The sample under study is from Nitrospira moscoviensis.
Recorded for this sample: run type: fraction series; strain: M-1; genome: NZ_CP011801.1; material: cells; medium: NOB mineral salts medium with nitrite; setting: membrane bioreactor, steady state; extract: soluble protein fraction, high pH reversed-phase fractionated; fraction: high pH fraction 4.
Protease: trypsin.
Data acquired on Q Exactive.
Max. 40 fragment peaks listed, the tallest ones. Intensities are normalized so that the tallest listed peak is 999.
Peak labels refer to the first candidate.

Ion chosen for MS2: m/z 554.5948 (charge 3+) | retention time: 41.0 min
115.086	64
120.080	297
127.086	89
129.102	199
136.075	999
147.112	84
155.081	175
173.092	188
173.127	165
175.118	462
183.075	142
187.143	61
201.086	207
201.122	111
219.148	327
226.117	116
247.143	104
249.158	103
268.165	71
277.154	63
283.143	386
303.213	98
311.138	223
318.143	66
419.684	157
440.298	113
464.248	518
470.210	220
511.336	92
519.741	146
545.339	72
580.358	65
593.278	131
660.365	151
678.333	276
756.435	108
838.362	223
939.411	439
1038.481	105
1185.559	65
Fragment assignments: 120.080 [F immonium] | 136.075 [Y immonium] | 173.092 [a2] | 173.127 [internal VT-CO] | 175.118 [y1] | 183.075 [b2-H2O] | 201.086 [b2] | 201.122 [internal VT] | 219.148 [internal FV-CO] | 247.143 [internal FV] | 249.158 [internal IY-CO] | 277.154 [internal IY] | 283.143 [internal YF-CO] | 303.213 [y2] | 311.138 [internal YF] | 419.684 [y6²⁺] | 470.210 [y7²⁺] | 519.741 [y8²⁺] | 593.278 [y9²⁺] | 678.333 [y5] | 838.362 [y6] | 939.411 [y7] | 1038.481 [y8] | 1185.559 [y9]
Peptide candidates:
- EAIYFVTC[Carbamidomethyl]TNC[Carbamidomethyl]KR 0.99
Elemental formula: C71H112N20O22S2
Precursor error: -4.6 ppm
Protein match: Uncharacterized protein (NITMOv2_0686, A0A0K2G937)
Location: 114-126
Neutral mass: 1660.763 Da
Further peaks fit a co-eluting peptide: RGLIASTGPQVDPGYK [z=3] - 147.112 [y1] | 440.298 [b4] | 464.248 [y4] | 511.336 [b5] | 756.435 [b8]